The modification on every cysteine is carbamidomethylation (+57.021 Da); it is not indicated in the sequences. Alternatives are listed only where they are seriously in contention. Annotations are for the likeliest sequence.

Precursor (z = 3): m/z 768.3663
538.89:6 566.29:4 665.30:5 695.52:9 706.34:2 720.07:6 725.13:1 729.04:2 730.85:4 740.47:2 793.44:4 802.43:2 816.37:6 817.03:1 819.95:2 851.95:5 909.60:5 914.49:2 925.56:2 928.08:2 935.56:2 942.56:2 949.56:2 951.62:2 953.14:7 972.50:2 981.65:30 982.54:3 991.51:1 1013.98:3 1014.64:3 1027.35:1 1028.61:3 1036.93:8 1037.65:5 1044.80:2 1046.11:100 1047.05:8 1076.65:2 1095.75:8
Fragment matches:
| m/z | ion |
|---|---|
| 1046.11 | y18++ |
| 981.65 | y17++ |
| 1095.75 | y19++ |
| 1036.93 | y18-H2O++ |
| 953.14 | y16++ |
| 538.89 | y8++ |
| 816.37 | y13++ |
| 851.95 | y14++ |
| 665.30 | y5 |
| 909.60 | y15++ |
| 566.29 | y4 |
| 793.44 | y6 |
| 819.95 | b15++ |
Likeliest peptide: IVEGSDAEIGM[+15.9949]SPWQVMLFR, carrying a sodium ion in place of a proton (+21.982 Da) at an undetermined site
Certainty: strong
Other candidates: -
Protein match: Prothrombin (F2, P00734)
Taxon: Homo sapiens

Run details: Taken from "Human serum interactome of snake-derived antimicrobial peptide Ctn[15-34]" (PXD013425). The sample comes from Homo sapiens. Proteolysis: trypsin. Spectra were acquired by CID fragmentation; the instrument was LTQ Orbitrap Velos. MS2 resolution: low (0.5 m/z tolerance).